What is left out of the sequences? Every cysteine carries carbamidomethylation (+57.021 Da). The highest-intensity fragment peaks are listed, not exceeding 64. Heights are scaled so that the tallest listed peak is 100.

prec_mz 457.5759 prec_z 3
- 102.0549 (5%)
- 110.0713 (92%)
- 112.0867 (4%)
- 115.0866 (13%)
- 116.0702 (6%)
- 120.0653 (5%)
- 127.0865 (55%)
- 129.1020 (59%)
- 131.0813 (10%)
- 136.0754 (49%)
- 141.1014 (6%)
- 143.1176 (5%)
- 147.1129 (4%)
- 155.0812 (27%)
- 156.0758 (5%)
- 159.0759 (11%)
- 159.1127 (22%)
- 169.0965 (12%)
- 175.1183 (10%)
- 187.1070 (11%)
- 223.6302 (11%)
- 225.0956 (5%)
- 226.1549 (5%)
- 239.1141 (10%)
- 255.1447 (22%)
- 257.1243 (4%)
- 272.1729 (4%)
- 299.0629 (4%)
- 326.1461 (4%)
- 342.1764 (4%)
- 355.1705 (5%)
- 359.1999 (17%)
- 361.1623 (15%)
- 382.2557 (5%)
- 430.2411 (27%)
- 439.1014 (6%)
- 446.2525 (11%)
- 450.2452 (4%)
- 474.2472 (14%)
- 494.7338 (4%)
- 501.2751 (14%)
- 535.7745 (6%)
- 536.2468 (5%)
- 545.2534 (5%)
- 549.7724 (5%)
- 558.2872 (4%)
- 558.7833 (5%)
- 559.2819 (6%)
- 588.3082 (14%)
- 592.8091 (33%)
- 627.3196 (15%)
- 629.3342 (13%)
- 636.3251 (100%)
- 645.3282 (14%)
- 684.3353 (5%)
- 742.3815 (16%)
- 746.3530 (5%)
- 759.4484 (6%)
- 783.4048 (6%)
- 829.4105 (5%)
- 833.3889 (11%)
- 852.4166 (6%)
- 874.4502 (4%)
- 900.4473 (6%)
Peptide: VSGARASPGSAASPR [very strong]
Modifications: none | Chemical formula: C55H95N21O20 | Protein match: Tumor necrosis factor ligand superfamily member 9 (TNFSF9, P41273) | Residues: 55-69 | Protein's organism: Homo sapiens
Identified fragments: 175.1183 -> y1, 272.1729 -> y2, 359.1999 -> y3, 430.2411 -> y4, 501.2751 -> y5, 588.3082 -> y6, 645.3282 -> y7, 742.3815 -> y8, 829.4105 -> y9, 900.4473 -> y10, 592.8091 -> y13^2, 636.3251 -> y14^2, 187.1070 -> b2, 629.3342 -> b7, 783.4048 -> b9, 255.1447 -> y2-NH3, 342.1764 -> y3-NH3, 627.3196 -> y7-H2O, 169.0965 -> b2-H2O, 852.4166 -> b10-H2O, 159.1127 -> a2, 127.0865 -> int(PG-CO), 131.0813 -> int(AS-CO), 155.0812 -> int(PG), 159.0759 -> int(AS), 112.0867 -> imm(R-NH3)

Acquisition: In terms of species, the sample is from Homo sapiens. Peptides were fragmented with HCD.